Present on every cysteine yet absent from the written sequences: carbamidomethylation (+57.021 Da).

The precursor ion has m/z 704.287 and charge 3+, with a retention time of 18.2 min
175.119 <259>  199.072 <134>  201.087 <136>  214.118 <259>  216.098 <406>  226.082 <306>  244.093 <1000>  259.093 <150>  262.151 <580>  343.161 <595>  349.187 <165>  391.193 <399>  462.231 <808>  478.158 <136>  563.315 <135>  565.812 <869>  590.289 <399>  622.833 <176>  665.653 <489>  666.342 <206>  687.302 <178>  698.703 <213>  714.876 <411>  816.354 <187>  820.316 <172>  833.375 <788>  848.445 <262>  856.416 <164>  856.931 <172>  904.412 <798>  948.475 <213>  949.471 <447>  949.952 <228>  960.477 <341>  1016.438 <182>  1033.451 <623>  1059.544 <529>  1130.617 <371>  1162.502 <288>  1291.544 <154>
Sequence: NEVSENM(+15.99)EEEAENQAESR (prob. 0.99)
Calculated mass: 2109.8393 Da; Bond coverage: 12 of 17; Taxon: Homo sapiens; Measured neutral mass: 2109.839 Da
Fragment assignments: {"175.12": "y1", "201.09": "internal-EA", "216.10": "a2", "226.08": "b2-H2O", "244.09": "b2", "259.09": "internal-EE", "262.15": "y2", "343.16": "b3", "391.19": "y3", "462.23": "y4", "478.16": "internal-SENM(+15.99)", "590.29": "y5", "687.30": "y6-NH3", "816.35": "y7-NH3", "820.32": "b7", "833.38": "y7", "904.41": "y8", "1033.45": "y9", "1162.50": "y10", "1291.54": "y11"}

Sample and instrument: The sample under study is from Homo sapiens. A COFRADIC protocol is applied to enrich ubiquitinated peptides from a native human Jurkat cell lysate and map endogenous ubiquitination sites without tagged ubiquitin or remnant antibodies. A single lysate was processed and its COFRADIC fractions were analysed separately by LC-MS/MS. Protein amino groups acetylated, ubiquitin removed by USP2 catalytic core, freed lysine amines chemically tagged; ubiquitinated peptides isolated by COFRADIC fractionation; LC-MS/MS on Q Exactive. Sample details: run type: fraction series; strain: Jurkat; material: cell lysate; extract: ubiquitinated peptides (COFRADIC enrichment); method: Q Exactive. The spectra were recorded with HCD fragmentation.